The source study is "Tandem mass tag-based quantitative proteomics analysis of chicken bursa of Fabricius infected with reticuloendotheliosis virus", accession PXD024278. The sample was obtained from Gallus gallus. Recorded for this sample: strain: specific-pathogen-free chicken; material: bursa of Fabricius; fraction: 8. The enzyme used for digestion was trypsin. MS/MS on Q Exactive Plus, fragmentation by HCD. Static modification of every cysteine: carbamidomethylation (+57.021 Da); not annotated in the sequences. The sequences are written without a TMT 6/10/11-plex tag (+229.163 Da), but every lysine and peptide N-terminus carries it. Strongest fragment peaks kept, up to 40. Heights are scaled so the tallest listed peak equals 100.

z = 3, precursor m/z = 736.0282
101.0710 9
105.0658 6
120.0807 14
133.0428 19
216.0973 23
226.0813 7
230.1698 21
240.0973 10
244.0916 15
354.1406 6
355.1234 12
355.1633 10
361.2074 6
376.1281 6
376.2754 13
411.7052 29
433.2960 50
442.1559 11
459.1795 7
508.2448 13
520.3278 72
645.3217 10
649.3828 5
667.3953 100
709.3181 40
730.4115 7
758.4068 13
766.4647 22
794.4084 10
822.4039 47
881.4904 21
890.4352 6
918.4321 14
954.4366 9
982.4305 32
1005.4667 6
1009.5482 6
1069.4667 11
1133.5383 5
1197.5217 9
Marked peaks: 101.0710 Imm-Q, 120.0807 Imm-F, 133.0428 Imm-C(cam), 216.0973 internal SQ, 230.1698 cleaved tag, 244.0916 internal QD, 361.2074 b1, 376.1281 internal CSQ, 376.2754 y1, 433.2960 y2, 459.1795 internal SQQD, 508.2448 b2, 520.3278 y3, 645.3217 b4-CH4SO, 649.3828 y4-H2O, 667.3953 y4, 709.3181 b4, 758.4068 b5-CH4SO, 766.4647 y5, 794.4084 a5, 822.4039 b5, 881.4904 y6, 918.4321 b6-CH4SO, 954.4366 a6, 982.4305 b6, 1005.4667 b7-CH4SO, 1009.5482 y7, 1069.4667 b7, 1197.5217 b8
Proposed sequence: MM[+15.9949]SNLCSQQDVFSGK
Posterior probability: 0.90
Also possible: M[+15.9949]MSNLCSQQDVFSGK, probability 0.10
The doubt is over which residue is modified.
Mods: oxidation on M2; Elemental formula: C86[13C]8H154N22[15N]2O30S3; Calculated mass: 2205.0634 Da; Precursor mass error: -0.3 ppm; Cleavages seen: 13 of 14; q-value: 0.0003; Precursor neutral mass: 2205.063 Da